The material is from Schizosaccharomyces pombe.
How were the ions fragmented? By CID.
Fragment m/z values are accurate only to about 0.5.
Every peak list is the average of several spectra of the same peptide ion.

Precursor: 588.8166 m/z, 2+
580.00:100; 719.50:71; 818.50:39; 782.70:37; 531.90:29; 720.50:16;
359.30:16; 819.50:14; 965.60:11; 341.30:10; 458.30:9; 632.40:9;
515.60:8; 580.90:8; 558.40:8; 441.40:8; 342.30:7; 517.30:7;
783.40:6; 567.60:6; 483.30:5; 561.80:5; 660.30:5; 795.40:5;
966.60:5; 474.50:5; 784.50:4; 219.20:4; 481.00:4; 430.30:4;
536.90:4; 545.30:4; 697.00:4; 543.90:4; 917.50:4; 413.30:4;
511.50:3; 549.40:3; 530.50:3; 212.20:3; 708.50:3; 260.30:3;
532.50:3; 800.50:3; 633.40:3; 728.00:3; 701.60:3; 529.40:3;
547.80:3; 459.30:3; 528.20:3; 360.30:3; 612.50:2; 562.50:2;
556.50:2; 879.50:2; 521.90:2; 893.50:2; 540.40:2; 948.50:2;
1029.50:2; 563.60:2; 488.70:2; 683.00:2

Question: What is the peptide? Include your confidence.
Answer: NPFVSDSAVLK [very strong]

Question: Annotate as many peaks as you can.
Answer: 212.20: b2 | 260.30: y2 | 341.30: y3-H2O or b3-H2O | 359.30: y3 or b3 | 413.30: y4-NH3 | 441.40: b4-NH3 | 458.30: b4 | 459.30: b4 isotope | 483.30: y9^2 | 528.20: b5-NH3 | 531.90: y10^2 | 545.30: b5 | 580.00: prec-H2O^2 | 632.40: y6 | 633.40: y6 isotope | 660.30: b6 | 719.50: y7 | 720.50: y7 isotope | 818.50: y8 | 819.50: y8 isotope | 917.50: b9 | 948.50: y9-NH3 | 965.60: y9 | 966.60: y9 isotope

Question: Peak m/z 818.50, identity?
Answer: m/z 818.50, ion y8, the last 8 residues (VSDSAVLK), charge 1+.

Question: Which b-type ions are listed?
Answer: b2, b4, b5, b6 and b9.

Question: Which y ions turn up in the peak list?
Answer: y2, y6, y7, y8, y9 and y10.

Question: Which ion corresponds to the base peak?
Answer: You are looking at prec-H2O^2 at m/z 580.00, which corresponds to the whole peptide after loss of water.